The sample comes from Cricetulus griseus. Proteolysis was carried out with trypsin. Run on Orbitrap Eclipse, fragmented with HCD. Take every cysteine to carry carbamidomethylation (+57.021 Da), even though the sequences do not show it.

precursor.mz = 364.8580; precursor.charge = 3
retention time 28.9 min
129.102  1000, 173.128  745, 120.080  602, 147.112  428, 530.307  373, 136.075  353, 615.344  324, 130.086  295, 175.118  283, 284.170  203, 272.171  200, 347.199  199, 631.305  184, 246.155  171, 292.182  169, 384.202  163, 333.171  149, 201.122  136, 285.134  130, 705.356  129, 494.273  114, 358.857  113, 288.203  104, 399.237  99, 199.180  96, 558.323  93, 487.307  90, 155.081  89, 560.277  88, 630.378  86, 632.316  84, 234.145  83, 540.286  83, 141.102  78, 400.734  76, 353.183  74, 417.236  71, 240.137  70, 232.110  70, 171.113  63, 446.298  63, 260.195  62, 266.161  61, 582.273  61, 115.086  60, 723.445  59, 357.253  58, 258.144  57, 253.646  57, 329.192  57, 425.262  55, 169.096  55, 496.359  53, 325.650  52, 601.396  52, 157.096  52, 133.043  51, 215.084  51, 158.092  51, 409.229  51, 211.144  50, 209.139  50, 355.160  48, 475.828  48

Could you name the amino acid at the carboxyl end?
R = arginine.

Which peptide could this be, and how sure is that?
1. CVKPNFTAR | firm

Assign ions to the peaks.
175.118 y1; 246.155 y2; 347.199 y3; 494.273 y4; 705.356 y6; 353.183 y6^2+; 417.236 y7^2+; 158.092 y1-NH3; 329.192 y3-H2O; 582.273 b5-NH3; 133.043 a1; 232.110 a2; 358.857 parent-H2O^3+; 120.080 imm(F)

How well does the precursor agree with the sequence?
A theoretical m/z of 364.8588 puts the error at -2.2 ppm.

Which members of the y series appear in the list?
y1, y2, y3, y4, y6 and y7.

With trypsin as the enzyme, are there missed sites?
No missed cleavages.